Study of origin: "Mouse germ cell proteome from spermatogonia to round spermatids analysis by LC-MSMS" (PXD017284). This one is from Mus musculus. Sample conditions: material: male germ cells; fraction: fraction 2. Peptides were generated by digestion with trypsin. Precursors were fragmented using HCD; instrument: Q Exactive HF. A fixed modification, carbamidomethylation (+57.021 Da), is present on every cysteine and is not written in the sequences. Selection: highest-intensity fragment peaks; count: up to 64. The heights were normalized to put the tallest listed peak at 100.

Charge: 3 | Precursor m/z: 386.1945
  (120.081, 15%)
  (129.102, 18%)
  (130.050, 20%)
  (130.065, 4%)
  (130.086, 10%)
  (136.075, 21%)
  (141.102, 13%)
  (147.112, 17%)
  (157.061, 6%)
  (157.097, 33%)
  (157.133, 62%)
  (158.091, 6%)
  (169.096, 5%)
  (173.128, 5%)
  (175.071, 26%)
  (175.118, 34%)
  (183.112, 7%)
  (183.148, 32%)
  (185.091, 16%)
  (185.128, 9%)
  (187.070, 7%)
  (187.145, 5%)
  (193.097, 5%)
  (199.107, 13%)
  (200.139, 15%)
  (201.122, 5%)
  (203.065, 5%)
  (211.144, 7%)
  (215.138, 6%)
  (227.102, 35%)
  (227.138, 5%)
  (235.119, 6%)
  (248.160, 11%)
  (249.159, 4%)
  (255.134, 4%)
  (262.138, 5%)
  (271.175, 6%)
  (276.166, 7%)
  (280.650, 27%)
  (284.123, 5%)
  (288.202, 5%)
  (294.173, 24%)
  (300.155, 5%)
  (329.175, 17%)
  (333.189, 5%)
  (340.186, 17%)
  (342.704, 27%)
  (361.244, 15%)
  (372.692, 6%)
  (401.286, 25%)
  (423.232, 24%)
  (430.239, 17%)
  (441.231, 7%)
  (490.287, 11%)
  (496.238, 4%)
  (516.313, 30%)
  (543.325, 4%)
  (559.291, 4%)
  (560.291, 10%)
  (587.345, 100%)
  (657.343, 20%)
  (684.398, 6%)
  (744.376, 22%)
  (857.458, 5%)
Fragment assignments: F immonium (120.081), y1-NH3+ (158.091), a2+ (175.071), y1+ (175.118), b2+ (203.065), y2+ (276.166), y4++ (280.650), y5++ (329.175), y6++ (372.692), y3+ (423.232), y4+ (560.291), y5+ (657.343), y6+ (744.376), y7+ (857.458)
First choice: DSPISPHFTR, confident
Modifications: none | Formula: C51H77N15O16 | Calculated monoisotopic mass: 1155.5673 Da | Mass error: -4.8 ppm | Explained intensity: 24% | Bonds covered: 8 of 9 | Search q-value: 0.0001 | Protein: Lipopolysaccharide-responsive and beige-like anchor protein (Lrba, Q9ESE1) | Residues: 978-987 | Species: Mus musculus | Neutral mass: 1155.562 Da | Order taken from the database: D1-S2